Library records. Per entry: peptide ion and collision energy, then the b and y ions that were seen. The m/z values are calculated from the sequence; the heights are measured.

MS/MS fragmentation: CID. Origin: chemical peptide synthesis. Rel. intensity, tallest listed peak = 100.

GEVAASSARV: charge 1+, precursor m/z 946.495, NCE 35
```
760.43 100 "y8"
829.42 41 "b9"
661.36 12 "y7"
428.21 5 "b5"
602.28 5 "b7"
673.32 5 "b8"
889.47 2 "y9"
```

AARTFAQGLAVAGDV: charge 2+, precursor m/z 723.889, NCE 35
```
665.35 100 "b14^2"
1086.61 71 "b11"
916.50 52 "b9"
701.38 45 "y8"
543.81 40 "b11^2"
987.54 40 "b10"
579.32 38 "b12^2"
531.28 27 "y6"
361.17 25 "y4"
494.27 24 "b10^2"
746.39 21 "b7"
460.24 20 "y5"
607.84 20 "b13^2"
618.34 16 "b6"
688.37 15 "y14^2"
829.44 15 "y9"
652.85 14 "y13^2"
547.30 13 "b5"
1157.64 13 "b12"
644.36 10 "y7"
900.48 10 "y10"
803.42 8 "b8"
1148.59 6 "y12"
299.18 5 "b3"
458.75 5 "b9^2"
1214.66 5 "b13"
233.11 4 "y2"
290.13 4 "y3"
400.23 4 "b4"
1047.55 3 "y11"
373.70 1 "b7^2"
402.21 1 "b8^2"
1329.69 1 "b14"
```

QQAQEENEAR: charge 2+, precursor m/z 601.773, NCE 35
```
585.26 100 "b5"
747.33 86 "y6"
489.24 56 "y4"
473.71 51 "y8^2"
618.28 51 "y5"
946.42 35 "y8"
456.22 33 "b4"
714.31 23 "b6"
875.39 16 "y7"
1028.43 16 "b9"
246.16 12 "y2"
957.39 12 "b8"
328.16 7 "b3"
438.20 7 "y7^2"
374.17 5 "y6^2"
375.20 5 "y3"
537.74 5 "y9^2"
828.35 5 "b7"
175.12 2 "y1"
309.65 2 "y5^2"
```

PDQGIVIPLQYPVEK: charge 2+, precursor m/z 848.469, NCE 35
```
973.54 100 "y8"
723.40 40 "b7"
1185.69 39 "y10"
1086.62 35 "y9"
511.25 20 "b5"
610.32 19 "b6"
472.28 10 "y4"
635.34 8 "y5"
1224.66 8 "b11"
341.15 7 "b3"
593.35 7 "y10^2"
398.17 5 "b4"
820.46 5 "b8"
1061.60 5 "b10"
742.43 4 "y13^2"
763.40 4 "y6"
1355.79 3 "y12"
678.40 2 "y12^2"
933.54 2 "b9"
1298.77 2 "y11"
1549.83 2 "b14"
799.94 1 "y14^2"
876.48 1 "y7"
```

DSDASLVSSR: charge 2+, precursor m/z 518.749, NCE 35
```
349.18 100 "y3"
448.25 90 "y4"
688.31 68 "b7"
648.37 66 "y6"
589.25 42 "b6"
561.34 41 "y5"
389.13 33 "b4"
834.43 26 "y8"
719.40 23 "y7"
476.16 22 "b5"
262.15 19 "y2"
318.09 18 "b3"
775.35 17 "b8"
203.07 9 "b2"
175.12 6 "y1"
417.72 4 "y8^2"
461.24 4 "y9^2"
862.38 2 "b9"
```

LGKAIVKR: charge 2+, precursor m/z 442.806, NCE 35
```
357.75 100 "y6^2"
586.40 79 "y5"
386.26 55 "y7^2"
515.37 52 "y4"
370.24 29 "b4"
402.28 26 "y3"
175.12 21 "y1"
299.21 11 "b3"
483.33 11 "b5"
582.40 11 "b6"
185.63 10 "b4^2"
242.17 10 "b5^2"
303.21 6 "y2"
710.49 6 "b7"
714.50 5 "y6"
771.52 5 "y7"
293.71 2 "y5^2"
```

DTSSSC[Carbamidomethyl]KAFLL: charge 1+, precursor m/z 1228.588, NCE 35
```
1097.49 100 "b10"
984.41 66 "b9"
837.34 43 "b8"
1113.56 26 "y10"
766.30 11 "b7"
638.21 6 "b6"
838.45 6 "y7"
1012.51 5 "y9"
591.39 4 "y5"
751.42 4 "y6"
925.48 3 "y8"
```

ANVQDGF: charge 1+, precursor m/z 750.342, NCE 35
```
528.24 100 "b5"
585.26 63 "b6"
466.19 58 "y4"
565.26 49 "y5"
413.21 47 "b4"
285.16 32 "b3"
679.30 4 "y6"
338.13 3 "y3"
223.11 1 "y2"
```

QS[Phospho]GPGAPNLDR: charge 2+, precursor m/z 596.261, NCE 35
```
614.33 100 "y5"
578.20 36 "b6"
448.73 8 "y9^2"
532.23 8 "y10^2"
290.15 5 "y2"
420.22 5 "y8^2"
403.23 4 "y3"
685.36 4 "y6"
517.27 3 "y4"
742.38 3 "y7"
839.44 3 "y8"
896.46 3 "y9"
175.12 2 "y1"
353.09 2 "b3"
450.14 2 "b4"
507.16 2 "b5"
902.38 2 "b9"
789.29 1 "b8"
1017.40 1 "b10"
```

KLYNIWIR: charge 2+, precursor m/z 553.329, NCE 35
```
864.47 100 "y6"
977.56 68 "y7"
474.28 34 "y3"
701.41 27 "y5"
587.37 15 "y4"
931.54 8 "b7"
242.19 7 "b2"
632.38 7 "b5"
175.12 6 "y1"
288.20 6 "y2"
405.25 5 "b3"
818.46 5 "b6"
466.27 2 "b7^2"
489.28 2 "y7^2"
519.29 2 "b4"
```

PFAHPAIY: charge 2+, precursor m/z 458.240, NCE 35
```
367.70 100 "b7^2"
311.16 41 "b6^2"
621.31 37 "b6"
734.40 31 "b7"
295.17 26 "y2"
182.08 20 "y1"
453.22 8 "b4"
671.35 8 "y6"
463.26 5 "y4"
245.13 2 "b2"
316.17 2 "b3"
818.42 2 "y7"
275.64 1 "b5^2"
550.28 1 "b5"
```

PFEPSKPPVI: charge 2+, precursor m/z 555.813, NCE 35
```
490.27 100 "b9^2"
737.46 92 "y7"
374.17 66 "b3"
425.28 35 "y4"
245.13 30 "b2"
866.50 27 "y8"
979.52 14 "b9"
507.29 11 "y9^2"
686.35 8 "b6"
440.73 7 "b8^2"
277.19 5 "y5^2"
433.75 5 "y8^2"
1013.57 5 "y9"
369.23 4 "y7^2"
471.22 4 "b4"
328.22 3 "y3"
640.40 3 "y6"
880.46 2 "b8"
343.68 1 "b6^2"
392.21 1 "b7^2"
783.40 1 "b7"
```

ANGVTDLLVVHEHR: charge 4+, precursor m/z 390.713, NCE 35
```
445.25 100 "y7^2"
289.64 54 "y4^2"
339.18 34 "y5^2"
297.17 33 "y7^3"
458.92 30 "y12^3"
334.87 29 "y8^3"
558.25 29 "b6"
373.21 25 "y9^3"
559.31 22 "y9^2"
406.89 18 "y10^3"
671.34 17 "b7"
609.83 14 "y10^2"
501.80 13 "y8^2"
578.28 13 "y4"
462.58 9 "b13^3"
259.48 8 "y6^3"
496.94 8 "y13^3"
312.18 7 "y2"
342.18 7 "b4"
441.22 7 "y3"
175.12 6 "y1"
186.09 4 "b2"
243.11 3 "b3"
443.22 3 "b5"
560.31 3 "b11^2"
784.42 3 "b8"
226.45 2 "y5^3"
439.91 2 "y11^3"
624.83 1 "b12^2"
```

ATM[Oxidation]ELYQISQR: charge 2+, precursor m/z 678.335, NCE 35
```
794.42 100 "y6"
390.21 96 "y3"
966.46 64 "b8"
631.35 58 "y5"
503.29 42 "y4"
592.29 41 "y9^2"
562.25 37 "b5"
725.32 26 "b6"
853.38 22 "b7"
1036.54 21 "y8"
907.50 18 "y7"
303.18 15 "y2"
1053.49 14 "b9"
449.17 10 "b4"
1181.55 6 "b10"
642.82 4 "y10^2"
320.13 3 "b3"
1183.58 2 "y9"
```